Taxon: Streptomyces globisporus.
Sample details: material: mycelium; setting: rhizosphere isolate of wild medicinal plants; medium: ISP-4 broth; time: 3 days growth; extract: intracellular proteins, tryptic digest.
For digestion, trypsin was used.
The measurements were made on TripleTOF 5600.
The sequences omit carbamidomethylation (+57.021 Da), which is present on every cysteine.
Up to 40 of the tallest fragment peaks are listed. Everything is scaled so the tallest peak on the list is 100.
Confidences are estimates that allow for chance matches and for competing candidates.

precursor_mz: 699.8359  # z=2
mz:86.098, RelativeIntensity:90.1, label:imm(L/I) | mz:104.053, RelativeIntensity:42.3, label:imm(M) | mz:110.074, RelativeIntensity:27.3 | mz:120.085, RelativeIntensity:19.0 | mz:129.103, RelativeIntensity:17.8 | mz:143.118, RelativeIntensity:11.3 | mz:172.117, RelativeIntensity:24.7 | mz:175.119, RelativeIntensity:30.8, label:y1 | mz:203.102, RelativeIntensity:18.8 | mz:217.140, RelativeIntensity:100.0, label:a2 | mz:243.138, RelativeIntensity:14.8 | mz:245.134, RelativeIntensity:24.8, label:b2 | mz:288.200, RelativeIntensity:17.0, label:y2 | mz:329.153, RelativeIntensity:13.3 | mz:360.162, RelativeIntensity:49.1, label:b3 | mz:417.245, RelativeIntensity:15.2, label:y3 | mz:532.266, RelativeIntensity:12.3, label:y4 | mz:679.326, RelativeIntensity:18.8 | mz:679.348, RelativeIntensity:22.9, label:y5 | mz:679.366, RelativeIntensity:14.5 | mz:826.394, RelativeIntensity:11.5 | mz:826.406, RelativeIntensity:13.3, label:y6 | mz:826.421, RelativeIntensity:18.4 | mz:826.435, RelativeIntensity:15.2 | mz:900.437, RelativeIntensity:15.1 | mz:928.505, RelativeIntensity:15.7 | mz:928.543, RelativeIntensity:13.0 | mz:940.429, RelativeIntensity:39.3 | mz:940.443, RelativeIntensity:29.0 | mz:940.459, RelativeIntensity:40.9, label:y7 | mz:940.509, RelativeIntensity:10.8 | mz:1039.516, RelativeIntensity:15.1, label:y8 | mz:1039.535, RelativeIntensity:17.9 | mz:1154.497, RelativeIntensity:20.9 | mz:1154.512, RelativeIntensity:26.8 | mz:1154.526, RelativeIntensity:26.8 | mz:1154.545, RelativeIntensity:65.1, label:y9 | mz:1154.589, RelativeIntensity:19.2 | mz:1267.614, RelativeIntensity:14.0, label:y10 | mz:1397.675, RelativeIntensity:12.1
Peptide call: MLDVNFFDELR [99%]
PTMs: none | Formula: C63H95N15O19S | Explained intensity: 54% | Bond coverage: 10 of 10 | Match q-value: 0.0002 | Protein's organism: Streptomyces globisporus | Neutral mass: 1397.657 Da | Order not shown by the fragments: none